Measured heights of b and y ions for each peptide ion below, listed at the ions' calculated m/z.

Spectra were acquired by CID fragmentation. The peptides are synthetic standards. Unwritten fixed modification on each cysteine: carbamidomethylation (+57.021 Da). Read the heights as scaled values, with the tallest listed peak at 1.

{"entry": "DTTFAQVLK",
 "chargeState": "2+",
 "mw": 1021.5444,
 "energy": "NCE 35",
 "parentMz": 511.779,
 "MZ": [147.113,217.082,244.166,260.197,318.130,353.218,359.265,403.742,454.266,465.198,487.324,536.235,558.361,664.294,705.429,763.362,806.477,876.446,907.525],
 "int": [0.05,0.26,0.02,0.12,0.05,0.03,0.13,0.38,0.07,0.11,0.25,0.10,0.68,0.07,0.76,0.12,1.00,0.30,0.01],
 "label": ["y1","b2","y4(2+)","y2","b3","y6(2+)","y3","y7(2+)","y8(2+)","b4","y4","b5","y5","b6","y6","b7","y7","b8","y8"]}

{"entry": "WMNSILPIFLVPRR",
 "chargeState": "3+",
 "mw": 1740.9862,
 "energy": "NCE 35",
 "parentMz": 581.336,
 "MZ": [166.114,175.119,214.640,264.174,318.127,320.716,331.220,394.250,428.273,432.170,499.319,519.202,527.341,555.861,612.403,632.286,640.425,655.919,712.940,745.370,778.461,784.445,787.494,842.423,900.578,955.507,997.631,1102.575,1110.715,1215.659],
 "int": [0.01,0.01,0.01,0.01,0.07,0.01,0.01,0.01,0.02,0.02,0.07,0.02,0.01,0.19,0.10,0.02,0.01,0.21,1.00,0.02,0.14,0.02,0.01,0.01,0.01,0.01,0.01,0.01,0.01,0.01],
 "label": ["y2(2+)","y1","y3(2+)","y4(2+)","b2","y5(2+)","y2","y6(2+)","y3","b3","y8(2+)","b4","y4","y9(2+)","y10(2+)","b5","y5","y11(2+)","y12(2+)","b6","y13(2+)","b13(2+)","y6","b7","y7","b8","y8","b9","y9","b10"]}

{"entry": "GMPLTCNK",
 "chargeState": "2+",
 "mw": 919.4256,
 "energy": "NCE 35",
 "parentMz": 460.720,
 "MZ": [147.113,189.069,261.156,261.621,286.122,318.163,366.689,399.206,421.186,500.254,522.234,635.318,660.284,732.371,774.327],
 "int": [0.01,0.03,0.01,0.01,0.01,0.01,1.00,0.01,0.01,0.01,0.02,0.01,0.01,0.14,0.01],
 "label": ["y1","b2","y2","y4(2+)","b3","y5(2+)","y6(2+)","b4","y3","b5","y4","y5","b6","y6","b7"]}

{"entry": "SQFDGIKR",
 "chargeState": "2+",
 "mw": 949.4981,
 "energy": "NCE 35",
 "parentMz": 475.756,
 "MZ": [175.119,216.098,237.163,294.677,303.214,363.166,368.211,416.298,432.240,478.193,535.215,588.346,648.299,735.415,776.394,863.473],
 "int": [0.16,0.40,0.01,0.02,0.08,0.07,0.28,0.05,0.09,0.01,0.02,0.32,0.06,1.00,0.03,0.01],
 "label": ["y1","b2","y4(2+)","y5(2+)","y2","b3","y6(2+)","y3","y7(2+)","b4","b5","y5","b6","y6","b7","y7"]}

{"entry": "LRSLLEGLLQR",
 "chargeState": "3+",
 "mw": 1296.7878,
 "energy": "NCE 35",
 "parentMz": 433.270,
 "MZ": [152.092,175.119,208.634,265.176,270.192,292.200,293.687,303.178,356.721,357.224,358.208,385.232,414.751,416.262,441.774,470.309,471.293,498.316,529.346,562.345,583.393,586.367,592.859,712.435,715.410,769.457,828.494,882.541,995.625],
 "int": [0.01,0.08,0.09,0.05,0.01,0.09,0.18,0.43,0.31,0.07,0.15,0.17,0.03,1.00,0.37,0.05,0.03,0.59,0.08,0.09,0.13,0.28,0.01,0.14,0.07,0.12,0.01,0.06,0.01],
 "label": ["y2(2+)","y1","y3(2+)","y4(2+)","b2","b5(2+)","y5(2+)","y2","b6(2+)","b3","y6(2+)","b7(2+)","y7(2+)","y3","b8(2+)","b4","y8(2+)","b9(2+)","y4","b10(2+)","b5","y5","y10(2+)","b6","y6","b7","y7","b8","b9"]}

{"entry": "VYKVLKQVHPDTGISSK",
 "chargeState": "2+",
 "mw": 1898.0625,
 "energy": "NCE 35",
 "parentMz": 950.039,
 "MZ": [321.177,391.234,402.709,434.261,490.302,491.282,548.337,592.330,603.386,654.377,705.391,707.357,731.481,733.412,754.925,789.954,804.410,818.973,833.470,859.540,876.986,900.504,941.469,958.608,1040.537,1095.667,1168.596,1192.720,1296.691,1307.747,1408.795,1409.775,1465.816,1508.843,1578.900,1636.938,1665.932],
 "int": [0.04,0.04,0.01,0.01,0.19,0.06,0.01,0.42,0.19,0.01,0.04,0.12,0.08,0.02,0.07,0.09,1.00,0.10,0.12,0.09,0.14,0.06,0.34,0.14,0.21,0.98,0.23,0.03,0.26,0.35,0.03,0.22,0.02,0.07,0.08,0.01,0.01],
 "label": ["y3","b3","y8(2+)","y4","b4","y5","b9(2+)","y6","b5","b11(2+)","y13(2+)","y7","b6","b13(2+)","y14(2+)","b14(2+)","y8","y15(2+)","b15(2+)","b7","b16(2+)","y16(2+)","y9","b8","y10","b9","y11","b10","y12","b11","b12","y13","b13","y14","b14","y15","b15"]}

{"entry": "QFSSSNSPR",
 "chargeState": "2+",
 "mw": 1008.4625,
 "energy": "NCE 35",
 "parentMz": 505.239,
 "MZ": [175.119,237.127,272.172,276.134,324.159,359.204,363.166,367.675,441.209,473.247,537.230,560.279,647.311,651.273,734.343,738.305,835.358,881.411],
 "int": [0.21,0.01,0.79,0.11,0.07,0.46,0.15,0.13,0.36,1.00,0.09,0.36,0.23,0.04,0.27,0.11,0.08,0.07],
 "label": ["y1","y4(2+)","y2","b2","y6(2+)","y3","b3","y7(2+)","y8(2+)","y4","b5","y5","y6","b6","y7","b7","b8","y8"]}

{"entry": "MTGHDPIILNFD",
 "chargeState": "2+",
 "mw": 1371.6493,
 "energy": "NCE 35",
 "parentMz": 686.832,
 "MZ": [233.095,281.113,290.117,320.131,395.156,427.176,433.215,489.758,508.240,542.203,542.277,546.779,620.313,621.312,621.324,639.255,734.408,752.340,831.461,865.424,946.488,978.508,1083.547,1092.551,1140.568,1239.619,1241.616],
 "int": [0.01,0.21,0.01,0.01,0.19,0.03,0.02,0.05,0.37,0.16,0.16,0.28,1.00,0.42,0.42,0.01,0.04,0.29,0.09,0.73,0.02,0.65,0.01,0.38,0.02,0.01,0.01],
 "label": ["b2","y2","b3","b6(2+)","y3","b4","b8(2+)","b9(2+)","y4","b5","y9(2+)","b10(2+)","b11(2+)","y11(2+)","y5","b6","y6","b7","y7","b8","y8","b9","y9","b10","y10","b11","y11"]}

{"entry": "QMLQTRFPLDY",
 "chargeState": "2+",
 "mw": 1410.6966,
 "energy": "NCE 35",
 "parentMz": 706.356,
 "MZ": [260.106,297.108,373.190,405.711,410.192,453.237,456.235,501.249,501.763,507.245,520.264,558.305,576.806,602.297,615.819,642.326,654.313,758.398,810.414,905.466,911.462,1002.519,1039.521,1115.603,1152.605,1230.630],
 "int": [0.04,0.11,0.08,0.01,0.01,0.01,0.02,0.08,0.08,0.47,0.08,0.17,0.04,0.11,1.00,0.02,0.26,0.16,0.09,0.32,0.17,0.01,0.13,0.05,0.12,0.07],
 "label": ["b2","y2","b3","y6(2+)","y3","b7(2+)","y7(2+)","b4","b8(2+)","y4","y8(2+)","b9(2+)","y9(2+)","b5","b10(2+)","y10(2+)","y5","b6","y6","b7","y7","b8","y8","b9","y9","b10"]}

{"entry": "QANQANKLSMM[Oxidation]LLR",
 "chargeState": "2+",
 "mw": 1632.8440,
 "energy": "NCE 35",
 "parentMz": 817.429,
 "MZ": [288.203,314.146,401.287,440.243,442.204,478.251,504.291,513.242,548.323,561.312,596.831,617.289,627.284,660.860,673.831,679.363,717.881,730.373,753.400,755.379,766.395,868.464,879.479,955.496,1007.574,1086.536,1121.617,1192.654,1233.571,1320.713,1346.656,1434.756,1459.740,1505.793],
 "int": [0.11,0.08,0.08,0.02,0.05,0.02,0.04,0.08,0.20,0.01,0.11,0.03,0.15,0.21,0.03,0.23,0.75,0.07,0.44,0.23,1.00,0.18,0.71,0.04,0.32,0.08,0.40,0.29,0.04,0.08,0.02,0.02,0.12,0.02],
 "label": ["y2","b3","y3","y7(2+)","b4","b9(2+)","y8(2+)","b5","y4","y9(2+)","y10(2+)","b11(2+)","b6","y11(2+)","b12(2+)","y5","y12(2+)","b13(2+)","y13(2+)","b7","y6","b8","y7","b9","y8","b10","y9","y10","b11","y11","b12","y12","b13","y13"]}

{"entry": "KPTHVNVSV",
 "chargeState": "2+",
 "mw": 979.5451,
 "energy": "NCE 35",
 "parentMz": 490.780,
 "MZ": [205.118,226.155,282.169,304.187,327.203,339.190,388.724,418.230,426.732,432.240,464.262,517.298,563.330,654.357,677.373,755.405,776.441,852.457,863.473],
 "int": [0.15,0.06,0.01,0.03,0.01,0.07,0.45,0.13,0.01,1.00,0.07,0.01,0.12,0.02,0.07,0.04,0.30,0.04,0.04],
 "label": ["y2","b2","b5(2+)","y3","b3","b6(2+)","b7(2+)","y4","y8(2+)","b8(2+)","b4","y5","b5","y6","b6","y7","b7","y8","b8"]}

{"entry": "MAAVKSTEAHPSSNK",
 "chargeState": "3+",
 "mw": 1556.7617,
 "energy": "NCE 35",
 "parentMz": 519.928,
 "MZ": [203.085,218.114,251.146,261.156,266.640,274.122,345.186,348.188,373.190,435.209,435.220,445.226,485.733,501.285,513.755,529.249,532.273,562.282,588.317,593.297,642.831,669.331,678.349,689.365,706.335,713.868,740.369,818.408,889.445,1026.504,1057.491],
 "int": [0.03,0.02,0.01,0.01,0.02,0.07,0.02,0.01,0.11,0.04,0.04,0.07,0.07,0.35,1.00,0.05,0.24,0.03,0.02,0.10,0.14,0.05,0.12,0.02,0.09,0.07,0.02,0.02,0.04,0.01,0.01],
 "label": ["b2","y4(2+)","b5(2+)","y2","y5(2+)","b3","b7(2+)","y3","b4","y8(2+)","y4","b9(2+)","y9(2+)","b5","b10(2+)","y10(2+)","y5","b11(2+)","b6","y11(2+)","y12(2+)","y6","y13(2+)","b7","b14(2+)","y14(2+)","y7","b8","b9","b10","y10"]}

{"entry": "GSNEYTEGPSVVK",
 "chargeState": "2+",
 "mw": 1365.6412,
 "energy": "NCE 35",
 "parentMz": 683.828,
 "MZ": [246.181,259.104,345.250,358.203,388.146,408.727,432.282,490.258,529.334,551.210,586.356,611.801,652.257,655.317,715.398,781.300,816.446,838.321,935.374,979.509,1022.406,1108.552,1121.475,1220.543,1222.595],
 "int": [0.14,0.02,0.04,0.01,0.17,0.01,0.02,0.01,0.33,0.31,0.99,0.20,0.17,0.01,0.45,0.27,1.00,0.12,0.01,0.73,0.03,0.11,0.18,0.20,0.02],
 "label": ["y2","b3","y3","y7(2+)","b4","y8(2+)","y4","y9(2+)","y5","b5","y6","y11(2+)","b6","y12(2+)","y7","b7","y8","b8","b9","y9","b10","y10","b11","b12","y11"]}

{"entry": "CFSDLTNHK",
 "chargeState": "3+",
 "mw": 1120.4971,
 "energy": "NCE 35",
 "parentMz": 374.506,
 "MZ": [142.589,147.113,199.611,250.135,284.172,306.677,308.106,364.190,395.138,398.215,407.706,481.241,488.203,499.262,510.165,612.346,623.249,724.297,727.373,814.405,838.340],
 "int": [0.01,0.11,0.02,0.09,0.04,1.00,0.13,0.10,0.02,0.18,0.68,0.21,0.11,0.18,0.37,0.02,0.05,0.01,0.01,0.01,0.01],
 "label": ["y2(2+)","y1","y3(2+)","y4(2+)","y2","y5(2+)","b2","y6(2+)","b3","y3","y7(2+)","y8(2+)","b8(2+)","y4","b4","y5","b5","b6","y6","y7","b7"]}